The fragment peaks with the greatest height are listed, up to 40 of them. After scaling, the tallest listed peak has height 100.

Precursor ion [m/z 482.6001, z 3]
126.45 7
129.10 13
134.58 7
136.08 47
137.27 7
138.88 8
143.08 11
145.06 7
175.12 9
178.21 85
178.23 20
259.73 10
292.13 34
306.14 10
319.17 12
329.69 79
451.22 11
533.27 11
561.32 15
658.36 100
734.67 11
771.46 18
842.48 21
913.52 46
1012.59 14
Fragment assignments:
y1 175.12
y3 319.17
y4 561.32
y5 658.36
y5 2+ 329.69
y6 771.46
y7 842.48
y8 913.52
y9 1012.59
b2 143.08
b3 306.14
b5 533.27
internal-GS 145.06
internal-YQ 292.13
Imm-Y 136.08
Sequences that fit:
1. AAYQVAALPK[GG]GSR: confident
PTMs: a diglycine remnant of ubiquitin on K10; Chemical formula: C63H104N20O19; Mass error: -0.1 ppm; Explained intensity: 71%; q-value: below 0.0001; Protein: 2-iminobutanoate/2-iminopropanoate deaminase (RIDA, P52758); Protein positions: 108-120; Protein's organism: Homo sapiens; Measured neutral mass: 1444.778 Da; Residues the ladder does not order: G11-S12

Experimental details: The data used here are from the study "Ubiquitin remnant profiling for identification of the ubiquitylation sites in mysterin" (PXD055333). Species sampled: Homo sapiens. The sample: strain: HEK293T; material: cells; genotype: mysterin RING finger and ATPase mutant (H4014N/K2426A/K2775A) overexpression; extract: K-ε-GG ubiquitin remnant peptide enrichment. The enzyme used for digestion was trypsin. The measurements used Orbitrap Fusion Lumos as the mass spectrometer and HCD for fragmentation.